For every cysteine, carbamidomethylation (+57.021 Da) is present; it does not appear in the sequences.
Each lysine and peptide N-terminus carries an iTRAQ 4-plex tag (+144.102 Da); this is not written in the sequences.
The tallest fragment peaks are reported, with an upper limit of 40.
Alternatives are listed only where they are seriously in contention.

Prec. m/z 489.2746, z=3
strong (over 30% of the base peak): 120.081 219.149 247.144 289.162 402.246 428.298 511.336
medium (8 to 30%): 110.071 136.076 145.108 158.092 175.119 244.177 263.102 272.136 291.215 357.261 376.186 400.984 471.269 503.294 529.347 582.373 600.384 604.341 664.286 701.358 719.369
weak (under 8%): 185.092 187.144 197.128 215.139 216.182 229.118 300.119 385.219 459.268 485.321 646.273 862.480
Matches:
* VLATAFDTTLGGR: confident, 99%
Mods: only the fixed ones
Monoisotopic mass: 1464.8058 Da
Precursor error: -2.6 ppm
Intensity explained: 68%
Cleavages seen: 11 of 12
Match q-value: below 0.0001
Species: Mus musculus
Observed mass: 1464.802 Da
Order not fixed by the main ion series: none
Fragment ions: 175.119 is y1 | 289.162 is y3 | 402.246 is y4 | 503.294 is y5 | 604.341 is y6 | 719.369 is y7 | 244.177 is b1 | 357.261 is b2 | 428.298 is b3 | 529.347 is b4 | 600.384 is b5 | 862.480 is b7 | 158.092 is y1-NH3 | 272.136 is y3-NH3 | 385.219 is y4-NH3 | 701.358 is y7-H2O | 511.336 is b4-H2O | 582.373 is b5-H2O | 216.182 is a1 | 187.144 is int(TL-CO) | 197.128 is int(TL-H2O) | 215.139 is int(TL) | 263.102 is int(FD) | 120.081 is imm F | 145.108 is cleaved tag

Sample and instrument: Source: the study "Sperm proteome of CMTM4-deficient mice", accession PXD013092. The sample originates from Mus musculus. Sample details: material: sperm; itraq mix: Cmtm4 knockout and wild type. For digestion, trypsin was used. What were the spectra measured on? Q Exactive.